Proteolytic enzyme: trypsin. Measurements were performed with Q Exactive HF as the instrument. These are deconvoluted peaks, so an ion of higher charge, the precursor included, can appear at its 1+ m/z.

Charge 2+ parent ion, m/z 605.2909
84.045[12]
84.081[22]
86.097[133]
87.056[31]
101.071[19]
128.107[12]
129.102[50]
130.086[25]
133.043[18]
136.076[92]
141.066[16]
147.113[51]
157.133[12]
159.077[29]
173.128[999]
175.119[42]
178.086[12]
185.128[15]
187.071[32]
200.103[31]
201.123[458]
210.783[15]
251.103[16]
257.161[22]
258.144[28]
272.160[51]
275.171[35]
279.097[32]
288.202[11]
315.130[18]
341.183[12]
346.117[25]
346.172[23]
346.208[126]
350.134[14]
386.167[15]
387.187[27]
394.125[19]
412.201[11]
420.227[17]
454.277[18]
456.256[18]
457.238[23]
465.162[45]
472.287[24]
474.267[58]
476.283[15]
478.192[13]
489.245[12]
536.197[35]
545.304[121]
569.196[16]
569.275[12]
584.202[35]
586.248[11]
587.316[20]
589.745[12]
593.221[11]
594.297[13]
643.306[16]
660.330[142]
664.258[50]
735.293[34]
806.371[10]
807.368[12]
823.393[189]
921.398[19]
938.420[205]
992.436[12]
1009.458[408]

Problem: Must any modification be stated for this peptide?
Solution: None.

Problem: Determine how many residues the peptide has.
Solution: Length: 11 residues.

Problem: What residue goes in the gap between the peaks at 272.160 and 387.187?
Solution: The two peaks differ by 115.027; this matches aspartate (D), residue mass 115.027.

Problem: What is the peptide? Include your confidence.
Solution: {"SLADYDAQAQK": "99%"}

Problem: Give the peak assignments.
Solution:
| m/z | ion |
|---|---|
| 84.05 | imm. Q-NH3 |
| 84.08 | imm. K-NH3 |
| 86.10 | imm. L/I |
| 101.07 | imm. Q |
| 129.10 | y1-H2O+ |
| 130.09 | y1-NH3+ |
| 136.08 | imm. Y |
| 147.11 | y1+ |
| 157.13 | int(LA-CO) |
| 159.08 | int(AD-CO) |
| 173.13 | a2+ |
| 185.13 | int(LA) |
| 187.07 | int(AD) |
| 200.10 | int(AQ) |
| 201.12 | b2+ |
| 251.10 | int(DY-CO) |
| 257.16 | y2-H2O+ |
| 258.14 | y2-NH3+ |
| 272.16 | b3+ |
| 275.17 | y2+ |
| 279.10 | int(DY) |
| 315.13 | int(DAQ) |
| 346.21 | y3+ |
| 350.13 | int(ADY) |
| 386.17 | int(DAQA) |
| 387.19 | b4+ |
| 394.13 | int(DYD) |
| 412.20 | y7++ |
| 456.26 | y4-H2O+ |
| 457.24 | y4-NH3+ |
| 465.16 | int(ADYD) |
| 474.27 | y4+ |
| 478.19 | int(YDAQ) |
| 545.30 | y5+ |
| 643.31 | y6-NH3+ |
| 660.33 | y6+ |
| 806.37 | y7-NH3+ |
| 823.39 | y7+ |
| 921.40 | y8-NH3+ |
| 938.42 | y8+ |
| 992.44 | y9-NH3+ |
| 1009.46 | y9+ |